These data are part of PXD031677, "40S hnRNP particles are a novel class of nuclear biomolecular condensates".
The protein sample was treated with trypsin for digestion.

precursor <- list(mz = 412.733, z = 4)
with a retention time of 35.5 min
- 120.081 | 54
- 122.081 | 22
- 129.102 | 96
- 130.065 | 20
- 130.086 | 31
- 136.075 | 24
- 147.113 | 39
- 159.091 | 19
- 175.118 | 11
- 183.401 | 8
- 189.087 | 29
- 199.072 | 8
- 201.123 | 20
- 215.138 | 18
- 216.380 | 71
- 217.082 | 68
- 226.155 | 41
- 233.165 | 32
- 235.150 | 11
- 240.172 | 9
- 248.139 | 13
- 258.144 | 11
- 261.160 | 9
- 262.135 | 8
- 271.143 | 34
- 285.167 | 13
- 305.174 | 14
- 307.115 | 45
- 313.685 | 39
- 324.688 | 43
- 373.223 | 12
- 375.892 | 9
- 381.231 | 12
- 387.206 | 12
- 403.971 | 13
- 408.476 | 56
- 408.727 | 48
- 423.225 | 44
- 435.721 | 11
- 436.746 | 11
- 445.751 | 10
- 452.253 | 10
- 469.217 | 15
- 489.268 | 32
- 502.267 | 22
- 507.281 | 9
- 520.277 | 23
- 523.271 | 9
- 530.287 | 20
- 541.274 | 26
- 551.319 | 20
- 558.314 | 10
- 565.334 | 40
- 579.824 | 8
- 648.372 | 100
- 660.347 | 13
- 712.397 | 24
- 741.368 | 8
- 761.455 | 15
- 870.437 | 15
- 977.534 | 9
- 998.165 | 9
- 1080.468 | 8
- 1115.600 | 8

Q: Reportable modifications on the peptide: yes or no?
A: No modifications to list.

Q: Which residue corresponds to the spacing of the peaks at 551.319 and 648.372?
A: The separation is 97.053, consistent with proline (P) at residue mass 97.053.

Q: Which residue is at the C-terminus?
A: That is lysine (K).

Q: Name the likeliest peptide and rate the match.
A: KKWDLSELPKFEK
Confidence: 0.99
Runners-up: none found

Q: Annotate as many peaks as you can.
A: y1 = 147.113 | y3 = 423.225 | y4 = 551.319 | y5 = 648.372 | y5^2 = 324.688 | y6 = 761.455 | y6^2 = 381.231 | y7^2 = 445.751 | y8 = 977.534 | y8^2 = 489.268 | y12^3 = 507.281 | b2^2 = 129.102 | y1-17 = 130.086 | y2-18 = 258.144 | y7-18^2 = 436.746 | b2-17 = 240.172 | b4-17 = 541.274 | b4-17^2 = 271.143 | b7-17 = 870.437 | b7-17^2 = 435.721 | precursor-17^4 = 408.476 | int SE-28 = 189.087 | int SE-18 = 199.072 | int LS = 201.123 | int SE = 217.082 | int PK = 226.155 | int PKF = 373.223 | int PKFE = 502.267 | immonium F = 120.081 | immonium W = 159.091 | precursor-17^4 isotope = 408.727

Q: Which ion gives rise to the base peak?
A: The peak at m/z 648.372 belongs to y5, i.e. the last 5 residues (PKFEK), charge 1+.